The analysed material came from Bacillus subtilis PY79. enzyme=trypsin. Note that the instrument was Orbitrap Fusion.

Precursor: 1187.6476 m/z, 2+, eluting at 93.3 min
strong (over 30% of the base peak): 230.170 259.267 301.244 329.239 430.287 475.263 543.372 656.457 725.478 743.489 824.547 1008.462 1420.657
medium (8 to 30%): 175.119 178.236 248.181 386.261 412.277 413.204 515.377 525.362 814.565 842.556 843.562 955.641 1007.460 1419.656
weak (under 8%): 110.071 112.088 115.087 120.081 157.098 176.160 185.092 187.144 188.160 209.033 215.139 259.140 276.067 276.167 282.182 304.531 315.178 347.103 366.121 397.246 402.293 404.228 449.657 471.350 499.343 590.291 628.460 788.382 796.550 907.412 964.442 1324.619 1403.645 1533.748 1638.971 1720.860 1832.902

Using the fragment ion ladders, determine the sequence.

The precursor m/z of 1187.6476 at charge 2+ translates to a neutral mass of 2373.281 Da.

y-ion series, C-terminus onward, starting at 19.018 (water plus a proton):
y1 175.119: +156.101 = R
y2 276.167: +101.048 = T
y3 404.228: +128.061 = Q
y4 475.263: +71.035 = A
y5 590.291: +115.028 = D
y 1007.460: +417.169 = unidentified residues
y 1419.656: +412.196 = unidentified residues
Remainder from the last y ion to MH+: 954.63 = unidentified residues

Here is the b series, read from the N-terminus and starting from a proton (1.007):
b1 329.239: +328.232 = V with the terminal +229.16
b2 430.287: +101.048 = T
b3 543.372: +113.085 = L/I
b4 656.457: +113.085 = L/I
b5 743.489: +87.032 = S
b6 842.556: +99.067 = V
b7 955.641: +113.085 = L/I

These singly charged ions give only part of the sequence: [TMT6plex]-VTLLSVL{412.196}{417.169}DAQTR. Each L may be isoleucine.

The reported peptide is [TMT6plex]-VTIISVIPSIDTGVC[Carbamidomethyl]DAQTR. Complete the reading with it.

412.196 = PSID (calculated 412.196)
417.169 = TGVC[Carbamidomethyl] (calculated 417.168)
The whole peptide comes to 2373.278 Da, against 2373.281 measured.

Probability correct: 0.99
Peak labels:
| m/z | ion |
|---|---|
| 175.119 | y1+ |
| 276.167 | y2+ |
| 404.228 | y3+ |
| 475.263 | y4+ |
| 590.291 | y5+ |
| 1007.460 | y9+ |
| 1419.656 | y13+ |
| 329.239 | b1+ |
| 430.287 | b2+ |
| 543.372 | b3+ |
| 656.457 | b4+ |
| 743.489 | b5+ |
| 842.556 | b6+ |
| 955.641 | b7+ |
| 259.140 | y2-NH3+ |
| 412.277 | b2-H2O+ |
| 525.362 | b3-H2O+ |
| 725.478 | b5-H2O+ |
| 824.547 | b6-H2O+ |
| 301.244 | a1+ |
| 402.293 | a2+ |
| 515.377 | a3+ |
| 628.460 | a4+ |
| 814.565 | a6+ |
| 157.098 | internal GV |
| 185.092 | internal PS |
| 187.144 | internal TI-CO |
| 215.139 | internal TI |
| 276.067 | internal C[Carbamidomethyl]D |
| 347.103 | internal C[Carbamidomethyl]DA |
| 397.246 | internal SVIP |
| 413.204 | internal PSID |
| 112.088 | R-NH3 immonium |
| 230.170 | intact tag |